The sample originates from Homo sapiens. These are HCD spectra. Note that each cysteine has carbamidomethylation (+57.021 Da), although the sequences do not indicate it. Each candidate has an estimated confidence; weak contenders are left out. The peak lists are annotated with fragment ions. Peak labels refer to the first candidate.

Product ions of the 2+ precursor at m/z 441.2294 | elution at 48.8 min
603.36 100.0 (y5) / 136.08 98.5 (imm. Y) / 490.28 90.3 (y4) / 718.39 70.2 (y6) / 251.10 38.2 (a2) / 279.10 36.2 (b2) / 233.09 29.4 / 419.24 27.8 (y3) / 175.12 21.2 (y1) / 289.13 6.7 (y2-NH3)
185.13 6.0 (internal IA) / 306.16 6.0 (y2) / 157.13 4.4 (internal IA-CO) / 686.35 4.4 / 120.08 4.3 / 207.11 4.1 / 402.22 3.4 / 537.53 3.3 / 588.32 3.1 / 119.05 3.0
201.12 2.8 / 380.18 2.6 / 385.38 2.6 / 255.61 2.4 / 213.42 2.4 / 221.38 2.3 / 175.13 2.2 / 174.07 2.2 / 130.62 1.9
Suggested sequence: YDIALMR
Posterior probability: 0.99
Modifications: none | Calculated mass: 880.4477 Da | Matched intensity: 87% | Protein match: Transmembrane protease serine 13 (TMPRSS13, Q9BYE2) | Organism: Homo sapiens | Precursor neutral mass: 880.444 Da